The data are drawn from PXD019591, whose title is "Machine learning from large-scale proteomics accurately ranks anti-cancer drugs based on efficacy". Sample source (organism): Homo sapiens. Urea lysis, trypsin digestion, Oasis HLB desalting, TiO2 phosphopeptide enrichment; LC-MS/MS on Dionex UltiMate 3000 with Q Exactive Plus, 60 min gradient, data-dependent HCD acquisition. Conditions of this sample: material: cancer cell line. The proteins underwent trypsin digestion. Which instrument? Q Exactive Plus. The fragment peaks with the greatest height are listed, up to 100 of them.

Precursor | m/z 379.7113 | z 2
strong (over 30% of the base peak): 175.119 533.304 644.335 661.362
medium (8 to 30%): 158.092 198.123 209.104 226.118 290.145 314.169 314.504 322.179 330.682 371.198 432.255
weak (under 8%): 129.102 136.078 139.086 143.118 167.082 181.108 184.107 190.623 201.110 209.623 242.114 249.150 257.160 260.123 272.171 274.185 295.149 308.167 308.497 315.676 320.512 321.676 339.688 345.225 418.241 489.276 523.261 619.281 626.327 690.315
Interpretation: PQTSAVR - 0.99
PTMs: none | Mass error: -0.3 ppm | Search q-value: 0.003 | Organism: Homo sapiens | Peptide ends: one end was not made by the enzyme | Order not fixed by the main ion series: none
Matched peaks: 175.12 = y(1), 274.19 = y(2), 345.23 = y(3), 432.26 = y(4), 533.30 = y(5), 661.36 = y(6), 226.12 = b(2), 158.09 = y(1)-NH3, 257.16 = y(2)-NH3, 644.34 = y(6)-NH3, 322.18 = y(6)-H2O^2, 198.12 = a(2), 371.20 = precursor-NH3^2, 242.11 = int. TSA-H2O, 260.12 = int. TSA